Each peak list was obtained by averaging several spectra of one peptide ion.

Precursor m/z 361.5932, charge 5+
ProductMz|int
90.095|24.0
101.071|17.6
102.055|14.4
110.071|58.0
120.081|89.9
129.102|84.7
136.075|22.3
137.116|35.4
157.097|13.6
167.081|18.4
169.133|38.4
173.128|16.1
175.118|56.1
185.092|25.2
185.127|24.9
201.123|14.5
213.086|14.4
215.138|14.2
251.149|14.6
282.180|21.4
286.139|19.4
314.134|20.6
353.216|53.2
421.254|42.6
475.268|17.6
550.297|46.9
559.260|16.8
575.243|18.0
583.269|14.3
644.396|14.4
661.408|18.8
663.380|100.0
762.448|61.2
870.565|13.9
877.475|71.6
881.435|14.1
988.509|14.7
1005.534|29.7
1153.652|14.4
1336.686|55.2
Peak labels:
175.12  y(1)
421.25  y(3)
550.30  y(4)
663.38  y(5)
762.45  y(6)
877.48  y(7)
1005.53  y(8)
1336.69  y(11)
988.51  y(8)-NH3
213.09  b(2)-H2O
314.13  b(3)-H2O
102.06  a(1)
157.10  int PS-CO
167.08  int PS-H2O
185.09  int PS
575.24  int PSFQD
101.07  imm. Q
120.08  imm. F
Suggested sequence: ETTK[+8.0142]PSFQDVLEFVR
How sure: secure, 99%
PTMs: a heavy SILAC label on K4
Backbone bonds with an ion: 8 of 14
Protein match: Pole-localizer protein TmaR (tmaR, P0A8M6)
Organism: Escherichia coli
Order not shown by the fragments: E1-K4, P5-F7, F13-V14

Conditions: The origin of the sample is Escherichia coli. Which fragmentation method? HCD.